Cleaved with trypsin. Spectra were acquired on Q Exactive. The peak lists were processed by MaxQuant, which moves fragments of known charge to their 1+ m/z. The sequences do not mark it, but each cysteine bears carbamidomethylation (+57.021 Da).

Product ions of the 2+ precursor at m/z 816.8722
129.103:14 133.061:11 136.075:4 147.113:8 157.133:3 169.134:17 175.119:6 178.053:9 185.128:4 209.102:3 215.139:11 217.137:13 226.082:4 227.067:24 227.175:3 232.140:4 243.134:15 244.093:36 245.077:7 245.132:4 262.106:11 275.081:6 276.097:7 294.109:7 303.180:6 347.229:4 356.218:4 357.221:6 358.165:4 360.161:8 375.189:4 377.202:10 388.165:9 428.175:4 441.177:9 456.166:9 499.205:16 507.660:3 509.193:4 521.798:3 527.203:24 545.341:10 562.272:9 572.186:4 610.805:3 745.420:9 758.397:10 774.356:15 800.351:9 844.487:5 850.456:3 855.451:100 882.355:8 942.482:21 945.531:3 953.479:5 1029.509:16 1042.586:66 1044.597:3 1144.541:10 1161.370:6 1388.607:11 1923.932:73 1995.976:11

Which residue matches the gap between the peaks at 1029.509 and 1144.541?
The residue mass of aspartate (D) is 115.027, which matches the gap of 115.032.

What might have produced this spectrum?
1) LMDEDSSPPVCVAGR (confident, 99%)

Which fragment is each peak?
m/z 175.119: y1
m/z 217.137: a2
m/z 232.140: y2
m/z 245.132: b2
m/z 303.180: y3
m/z 360.161: b3
m/z 388.165: internal CVAG
m/z 562.272: y5
m/z 758.397: y7
m/z 855.451: y8
m/z 942.482: y9
m/z 1029.509: y10
m/z 1144.541: y11
m/z 1388.607: y13

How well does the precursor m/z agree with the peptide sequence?
The error is +0.9 ppm, given a calculated m/z of 816.8714.

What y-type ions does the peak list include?
y1, y2, y3, y5, y7, y8, y9, y10, y11 and y13.

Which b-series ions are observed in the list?
b2 and b3.